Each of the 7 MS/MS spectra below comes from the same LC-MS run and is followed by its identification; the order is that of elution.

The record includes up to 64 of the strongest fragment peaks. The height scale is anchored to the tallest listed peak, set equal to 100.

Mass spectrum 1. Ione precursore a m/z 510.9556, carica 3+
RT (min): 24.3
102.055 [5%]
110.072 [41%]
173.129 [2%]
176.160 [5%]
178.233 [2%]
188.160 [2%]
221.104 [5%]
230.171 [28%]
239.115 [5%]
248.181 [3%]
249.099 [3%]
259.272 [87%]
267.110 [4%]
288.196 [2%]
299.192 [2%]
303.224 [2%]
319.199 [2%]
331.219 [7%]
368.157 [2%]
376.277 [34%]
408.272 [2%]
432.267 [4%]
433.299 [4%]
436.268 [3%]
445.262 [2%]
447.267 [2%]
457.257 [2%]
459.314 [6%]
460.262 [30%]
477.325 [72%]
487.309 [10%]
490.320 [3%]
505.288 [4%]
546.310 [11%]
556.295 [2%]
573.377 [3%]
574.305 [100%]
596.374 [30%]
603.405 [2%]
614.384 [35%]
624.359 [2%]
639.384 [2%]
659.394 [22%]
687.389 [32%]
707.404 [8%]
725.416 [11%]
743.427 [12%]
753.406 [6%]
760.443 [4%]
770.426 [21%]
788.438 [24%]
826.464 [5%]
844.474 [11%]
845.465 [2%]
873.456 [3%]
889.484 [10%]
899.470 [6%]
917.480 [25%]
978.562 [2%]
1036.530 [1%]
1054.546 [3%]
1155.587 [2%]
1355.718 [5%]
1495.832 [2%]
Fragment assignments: 376.277: y1+, 477.325: y2+, 614.384: y3+, 743.427: y4+, 844.474: y5+, 331.219: b1+, 460.262: b2+, 574.305: b3+, 687.389: b4+, 788.438: b5+, 917.480: b6+, 1054.546: b7+, 1155.587: b8+, 459.314: y2-H2O+, 596.374: y3-H2O+, 725.416: y4-H2O+, 826.464: y5-H2O+, 556.295: b3-H2O+, 770.426: b5-H2O+, 899.470: b6-H2O+, 1036.530: b7-H2O+, 303.224: a1+, 432.267: a2+, 546.310: a3+, 659.394: a4+, 760.443: a5+, 889.484: a6+, 221.104: int HT-H2O, 239.115: int HT, 249.099: int EH-H2O, 267.110: int EH, 368.157: int TEH, 102.055: imm(E), 110.072: imm(H), 230.171: whole tag
Call: (+229.16)-TENITEHTK(+229.16)
Confidence in the match: firm
Elemental formula: C60[13C]8H113N15[15N]2O22 | Precursor error: -0.4 ppm | Bonds covered: 8 of 8

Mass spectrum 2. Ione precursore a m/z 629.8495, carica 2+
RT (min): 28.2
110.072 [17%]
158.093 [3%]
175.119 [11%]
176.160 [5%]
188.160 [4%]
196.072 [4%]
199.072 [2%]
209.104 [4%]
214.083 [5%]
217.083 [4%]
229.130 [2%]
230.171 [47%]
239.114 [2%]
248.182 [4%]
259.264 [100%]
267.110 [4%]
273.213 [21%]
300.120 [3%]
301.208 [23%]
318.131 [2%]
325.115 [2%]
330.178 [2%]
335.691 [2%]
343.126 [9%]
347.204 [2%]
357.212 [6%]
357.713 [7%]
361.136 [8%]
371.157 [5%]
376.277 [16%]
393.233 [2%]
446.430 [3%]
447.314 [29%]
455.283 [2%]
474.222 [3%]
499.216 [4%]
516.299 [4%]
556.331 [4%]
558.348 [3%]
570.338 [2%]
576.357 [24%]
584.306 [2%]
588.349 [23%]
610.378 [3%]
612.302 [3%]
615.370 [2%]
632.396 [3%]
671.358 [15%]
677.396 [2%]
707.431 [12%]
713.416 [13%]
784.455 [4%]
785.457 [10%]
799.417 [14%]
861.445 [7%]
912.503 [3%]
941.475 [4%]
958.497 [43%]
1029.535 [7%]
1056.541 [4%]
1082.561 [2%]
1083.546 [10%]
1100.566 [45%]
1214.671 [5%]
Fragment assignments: 175.119: y1+, 347.204: y3+, 588.349: y5+, 861.445: y8+, 958.497: y9+, 301.208: b1+, 455.283: b3+, 556.331: b4+, 671.358: b5+, 799.417: b6+, 912.503: b7+, 158.093: y1-NH3+, 229.130: y2-NH3+, 330.178: y3-NH3+, 570.338: y5-H2O+, 941.475: y9-NH3+, 273.213: a1+, 371.157: int PGTD, 499.216: int PGTDQ, 612.302: int PGTDQL, 230.171: whole tag
Call: (+229.16)-APGTDQLTAR
Confidence in the match: firm
Elemental formula: C50[13C]4H92N15[15N]O18 | Precursor error: -2.8 ppm | Bonds covered: 8 of 9

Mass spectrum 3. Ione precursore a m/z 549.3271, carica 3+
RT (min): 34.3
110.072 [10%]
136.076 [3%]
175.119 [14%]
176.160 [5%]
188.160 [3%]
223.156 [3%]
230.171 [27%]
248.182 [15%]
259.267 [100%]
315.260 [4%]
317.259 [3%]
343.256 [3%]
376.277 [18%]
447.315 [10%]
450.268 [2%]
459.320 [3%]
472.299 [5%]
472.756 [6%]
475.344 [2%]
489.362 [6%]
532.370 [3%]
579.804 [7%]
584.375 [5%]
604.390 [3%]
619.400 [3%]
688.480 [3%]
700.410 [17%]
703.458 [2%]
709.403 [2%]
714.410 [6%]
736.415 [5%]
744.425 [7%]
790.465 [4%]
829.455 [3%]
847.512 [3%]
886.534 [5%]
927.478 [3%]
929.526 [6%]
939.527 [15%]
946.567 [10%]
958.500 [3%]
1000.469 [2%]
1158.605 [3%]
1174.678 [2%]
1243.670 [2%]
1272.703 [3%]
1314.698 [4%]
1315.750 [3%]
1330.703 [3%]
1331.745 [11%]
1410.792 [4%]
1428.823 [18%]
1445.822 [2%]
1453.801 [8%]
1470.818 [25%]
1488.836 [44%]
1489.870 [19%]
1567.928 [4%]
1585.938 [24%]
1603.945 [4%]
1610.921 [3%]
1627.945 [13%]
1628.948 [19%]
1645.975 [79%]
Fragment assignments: 175.119: y1+, 688.480: y3+, 946.567: y5+, 1174.678: y7+, 343.256: b1+, 472.299: b2+, 700.410: b4+, 829.455: b5+, 958.500: b6+, 1315.750: b7+, 315.260: a1+, 1645.975: p+, 230.171: whole tag
Call: (+229.16)-LELDEEK(+229.16)RR
Confidence in the match: good
Elemental formula: C65[13C]8H126N18[15N]2O22 | Precursor error: +1.8 ppm | Bonds covered: 7 of 8

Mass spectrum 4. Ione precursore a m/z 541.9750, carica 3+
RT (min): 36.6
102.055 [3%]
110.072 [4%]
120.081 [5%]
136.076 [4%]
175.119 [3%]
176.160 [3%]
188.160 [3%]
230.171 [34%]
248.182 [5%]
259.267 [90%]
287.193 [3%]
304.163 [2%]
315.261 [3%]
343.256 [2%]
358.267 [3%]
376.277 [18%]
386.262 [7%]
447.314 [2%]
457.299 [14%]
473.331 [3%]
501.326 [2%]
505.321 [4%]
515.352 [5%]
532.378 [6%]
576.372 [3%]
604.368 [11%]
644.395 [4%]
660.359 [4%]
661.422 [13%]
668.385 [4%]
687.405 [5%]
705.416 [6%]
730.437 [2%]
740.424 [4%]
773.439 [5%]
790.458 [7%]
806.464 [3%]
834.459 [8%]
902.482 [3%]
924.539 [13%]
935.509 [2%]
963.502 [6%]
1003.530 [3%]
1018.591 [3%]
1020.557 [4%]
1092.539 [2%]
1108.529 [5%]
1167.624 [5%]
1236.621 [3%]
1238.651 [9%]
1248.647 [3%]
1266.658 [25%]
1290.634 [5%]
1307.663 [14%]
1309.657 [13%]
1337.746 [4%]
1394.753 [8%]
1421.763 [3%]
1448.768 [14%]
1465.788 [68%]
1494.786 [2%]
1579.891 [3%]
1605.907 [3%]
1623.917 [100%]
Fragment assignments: 376.277: y1+, 532.378: y2+, 661.422: y3+, 790.458: y4+, 1020.557: y6+, 1167.624: y7+, 287.193: b1+, 386.262: b2+, 457.299: b3+, 604.368: b4+, 705.416: b5+, 834.459: b6+, 963.502: b7+, 1092.539: b8+, 1248.647: b9+, 515.352: y2-NH3+, 644.395: y3-NH3+, 773.439: y4-NH3+, 902.482: y5-NH3+, 1003.530: y6-NH3+, 660.359: y9-H2O++, 687.405: b5-H2O+, 358.267: a2+, 576.372: a4+, 806.464: a6+, 935.509: a7+, 1623.917: p+, 102.055: imm(E), 120.081: imm(F), 230.171: whole tag
Call: (+229.16)-GVAFTEEERK(+229.16)
Confidence in the match: firm
Elemental formula: C66[13C]8H120N16[15N]2O22 | Precursor error: -0.1 ppm | Bonds covered: 9 of 9

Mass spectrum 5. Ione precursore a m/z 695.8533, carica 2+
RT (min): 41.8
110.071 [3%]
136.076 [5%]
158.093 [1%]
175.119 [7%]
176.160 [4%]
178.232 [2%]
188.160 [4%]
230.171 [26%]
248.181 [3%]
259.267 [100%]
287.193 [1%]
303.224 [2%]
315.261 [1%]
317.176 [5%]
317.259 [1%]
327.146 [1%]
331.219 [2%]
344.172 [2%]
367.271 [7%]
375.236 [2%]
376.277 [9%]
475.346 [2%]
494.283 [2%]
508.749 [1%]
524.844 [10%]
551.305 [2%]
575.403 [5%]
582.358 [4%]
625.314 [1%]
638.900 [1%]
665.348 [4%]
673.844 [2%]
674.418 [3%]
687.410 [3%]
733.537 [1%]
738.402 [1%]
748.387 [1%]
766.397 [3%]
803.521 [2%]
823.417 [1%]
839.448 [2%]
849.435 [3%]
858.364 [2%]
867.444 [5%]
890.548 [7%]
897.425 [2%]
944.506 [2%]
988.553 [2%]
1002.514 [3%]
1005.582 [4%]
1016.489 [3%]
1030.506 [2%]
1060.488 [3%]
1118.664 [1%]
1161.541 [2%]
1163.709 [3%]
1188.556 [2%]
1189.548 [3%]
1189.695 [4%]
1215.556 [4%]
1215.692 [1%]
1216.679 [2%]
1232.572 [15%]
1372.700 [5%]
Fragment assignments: 175.119: y1+, 625.314: y4+, 897.425: y7+, 1060.488: y8+, 331.219: b1+, 494.283: b2+, 551.305: b3+, 665.348: b4+, 766.397: b5+, 867.444: b6+, 1030.506: b7+, 158.093: y1-NH3+, 344.172: y2-NH3+, 748.387: b5-H2O+, 849.435: b6-H2O+, 303.224: a1+, 738.402: a5+, 839.448: a6+, 1002.514: a7+, 136.076: imm(Y), 230.171: whole tag
Call: (+229.16)-TYGNTTYWR
Confidence in the match: good
Elemental formula: C61[13C]4H92N15[15N]O18 | Precursor error: +2.9 ppm | Bonds covered: 8 of 8

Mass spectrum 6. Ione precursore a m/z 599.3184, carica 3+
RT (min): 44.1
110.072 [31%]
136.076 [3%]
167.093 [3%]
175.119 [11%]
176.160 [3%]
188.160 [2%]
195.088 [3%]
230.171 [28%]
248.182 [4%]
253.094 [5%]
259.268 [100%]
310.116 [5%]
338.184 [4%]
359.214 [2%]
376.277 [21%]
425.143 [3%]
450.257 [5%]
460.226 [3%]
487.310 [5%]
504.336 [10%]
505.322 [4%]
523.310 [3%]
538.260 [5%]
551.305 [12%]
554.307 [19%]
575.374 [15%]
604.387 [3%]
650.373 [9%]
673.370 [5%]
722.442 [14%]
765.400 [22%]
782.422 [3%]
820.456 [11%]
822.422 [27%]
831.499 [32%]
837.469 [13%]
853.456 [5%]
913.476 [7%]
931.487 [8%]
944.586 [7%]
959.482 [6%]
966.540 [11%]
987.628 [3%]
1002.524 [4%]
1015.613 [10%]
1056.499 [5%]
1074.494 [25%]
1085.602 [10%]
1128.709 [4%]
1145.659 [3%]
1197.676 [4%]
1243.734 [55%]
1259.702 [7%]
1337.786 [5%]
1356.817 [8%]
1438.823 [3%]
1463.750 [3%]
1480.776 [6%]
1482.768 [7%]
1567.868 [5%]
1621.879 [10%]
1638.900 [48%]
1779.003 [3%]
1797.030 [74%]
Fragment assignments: 376.277: y1+, 504.336: y2+, 575.374: y3+, 722.442: y4+, 837.469: y5+, 450.257: b2+, 551.305: b3+, 650.373: b4+, 765.400: b5+, 822.422: b6+, 959.482: b7+, 487.310: y2-NH3+, 1056.499: b8-H2O+, 523.310: a3+, 931.487: a7+, 310.116: int DGH, 425.143: int DGHD, 110.072: imm(H), 136.076: imm(Y), 230.171: whole tag
Call: (+229.16)-GYTVDGHDFAQK(+229.16)
Confidence in the match: firm
Elemental formula: C75[13C]8H124N18[15N]2O24 | Precursor error: +1.5 ppm | Bonds covered: 10 of 11

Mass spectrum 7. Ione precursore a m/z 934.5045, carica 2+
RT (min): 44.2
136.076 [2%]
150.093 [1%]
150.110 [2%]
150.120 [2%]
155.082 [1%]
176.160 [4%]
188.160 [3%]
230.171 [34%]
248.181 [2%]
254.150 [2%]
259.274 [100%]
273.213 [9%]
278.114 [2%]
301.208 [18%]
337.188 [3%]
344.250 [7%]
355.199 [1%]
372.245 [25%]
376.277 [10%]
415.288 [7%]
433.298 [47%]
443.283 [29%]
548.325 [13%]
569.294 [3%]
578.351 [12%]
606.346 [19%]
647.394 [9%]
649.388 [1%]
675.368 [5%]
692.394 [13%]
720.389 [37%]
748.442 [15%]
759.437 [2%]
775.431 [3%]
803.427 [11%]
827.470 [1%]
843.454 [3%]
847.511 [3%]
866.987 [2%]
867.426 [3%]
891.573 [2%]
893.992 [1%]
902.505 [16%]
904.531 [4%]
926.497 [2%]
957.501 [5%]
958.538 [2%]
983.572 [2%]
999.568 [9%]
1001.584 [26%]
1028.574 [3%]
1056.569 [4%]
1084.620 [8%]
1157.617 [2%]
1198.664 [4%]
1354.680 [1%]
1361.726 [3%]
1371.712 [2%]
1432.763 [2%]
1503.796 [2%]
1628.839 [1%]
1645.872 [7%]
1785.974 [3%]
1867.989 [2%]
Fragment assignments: 376.277: y1+, 433.298: y2+, 548.325: y3+, 647.394: y4+, 748.442: y5+, 847.511: y6+, 904.531: y7+, 1001.584: y8+, 301.208: b1+, 372.245: b2+, 443.283: b3+, 606.346: b4+, 720.389: b5+, 867.426: b6+, 983.572: y8-H2O+, 1084.620: y9-CH4SO+, 1198.664: y10-CH4SO+, 1361.726: y11-CH4SO+, 1432.763: y12-CH4SO+, 1503.796: y13-CH4SO+, 803.427: b6-CH4SO+, 957.501: b8-CH4SO+, 1056.569: b9-CH4SO+, 1157.617: b10-CH4SO+, 1371.712: b12-CH4SO+, 273.213: a1+, 344.250: a2+, 415.288: a3+, 578.351: a4+, 692.394: a5+, 902.505: p-CH4SO++, 155.082: int PG, 254.150: int PGV, 278.114: int YN, 355.199: int PGVT, 569.294: int PGVTVD, 136.076: imm(Y), 230.171: whole tag
Call: (+229.16)-AAAYNM(+15.99)PGVTVDGK(+229.16)
Confidence in the match: firm
Elemental formula: C76[13C]8H136N18[15N]2O25S | Precursor error: +1.6 ppm | Bonds covered: 13 of 13

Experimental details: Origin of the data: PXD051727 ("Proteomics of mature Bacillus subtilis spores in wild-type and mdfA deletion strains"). The sample material stems from Bacillus subtilis PY79. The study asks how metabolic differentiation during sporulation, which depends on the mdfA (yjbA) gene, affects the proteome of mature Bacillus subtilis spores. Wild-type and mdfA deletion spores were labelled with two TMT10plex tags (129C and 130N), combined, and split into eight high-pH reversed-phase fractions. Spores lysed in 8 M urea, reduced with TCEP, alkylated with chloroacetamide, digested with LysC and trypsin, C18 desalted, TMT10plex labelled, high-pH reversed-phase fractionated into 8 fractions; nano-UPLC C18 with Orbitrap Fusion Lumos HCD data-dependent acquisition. For digestion, trypsin was used.